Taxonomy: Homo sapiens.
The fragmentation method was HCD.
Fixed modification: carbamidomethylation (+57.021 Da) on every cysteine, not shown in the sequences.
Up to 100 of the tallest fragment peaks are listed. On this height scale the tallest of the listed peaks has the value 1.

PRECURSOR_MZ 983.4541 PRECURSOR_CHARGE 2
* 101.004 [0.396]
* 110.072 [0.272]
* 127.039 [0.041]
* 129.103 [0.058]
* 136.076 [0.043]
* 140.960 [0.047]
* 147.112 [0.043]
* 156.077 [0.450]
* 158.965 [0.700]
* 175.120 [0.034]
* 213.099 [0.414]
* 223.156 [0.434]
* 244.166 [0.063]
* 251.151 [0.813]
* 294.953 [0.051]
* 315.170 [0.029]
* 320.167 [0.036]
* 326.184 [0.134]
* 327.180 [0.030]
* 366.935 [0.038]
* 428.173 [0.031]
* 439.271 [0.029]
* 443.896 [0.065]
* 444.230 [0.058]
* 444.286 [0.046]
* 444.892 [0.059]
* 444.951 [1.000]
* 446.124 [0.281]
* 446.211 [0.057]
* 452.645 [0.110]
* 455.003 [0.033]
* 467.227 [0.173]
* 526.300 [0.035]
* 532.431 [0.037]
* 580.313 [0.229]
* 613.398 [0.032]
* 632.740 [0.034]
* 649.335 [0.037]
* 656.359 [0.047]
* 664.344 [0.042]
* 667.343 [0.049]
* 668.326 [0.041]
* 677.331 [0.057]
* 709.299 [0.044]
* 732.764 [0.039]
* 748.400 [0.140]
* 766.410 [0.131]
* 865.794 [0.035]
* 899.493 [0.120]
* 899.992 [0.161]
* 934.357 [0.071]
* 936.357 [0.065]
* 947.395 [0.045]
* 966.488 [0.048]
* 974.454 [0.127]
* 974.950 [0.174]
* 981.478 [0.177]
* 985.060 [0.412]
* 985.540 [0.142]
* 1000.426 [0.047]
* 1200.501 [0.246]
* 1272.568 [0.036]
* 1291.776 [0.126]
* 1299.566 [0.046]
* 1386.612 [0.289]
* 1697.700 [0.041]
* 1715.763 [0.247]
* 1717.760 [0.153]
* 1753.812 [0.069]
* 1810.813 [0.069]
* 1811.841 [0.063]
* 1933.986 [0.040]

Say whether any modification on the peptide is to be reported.
Yes, as follows: deamidation on Q4.

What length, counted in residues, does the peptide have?
Length: 18 residues.

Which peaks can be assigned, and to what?
110.07 -> immonium H, 156.08 -> y1, 213.10 -> y2, 223.16 -> a2, 251.15 -> b2, 320.17 -> b3-H2O, 326.18 -> y3, 439.27 -> y4, 467.23 -> b4, 526.30 -> y5, 580.31 -> b5, 649.34 -> b6-H2O, 667.34 -> b6, 748.40 -> b7-H2O, 766.41 -> b7, 966.49 -> b9, 974.45 -> precursor-H2O^2, 974.95 -> precursor-NH3^2, 1000.43 -> y9, 1200.50 -> y11, 1299.57 -> y12, 1386.61 -> y13, 1715.76 -> y16, 1753.81 -> b16, 1811.84 -> y17-NH3

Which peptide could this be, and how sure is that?
HISQ(+0.98)ISVAEDDDESLLGH (0.99)

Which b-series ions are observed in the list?
b2, b4, b5, b6, b7, b9 and b16.

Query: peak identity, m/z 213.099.
Assignment for m/z 213.099: y2, i.e. the last 2 residues (GH), charge 1+.

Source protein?
Adenosine 5'-monophosphoramidase HINT1 (HINT1, P49773), residues 59 to 76.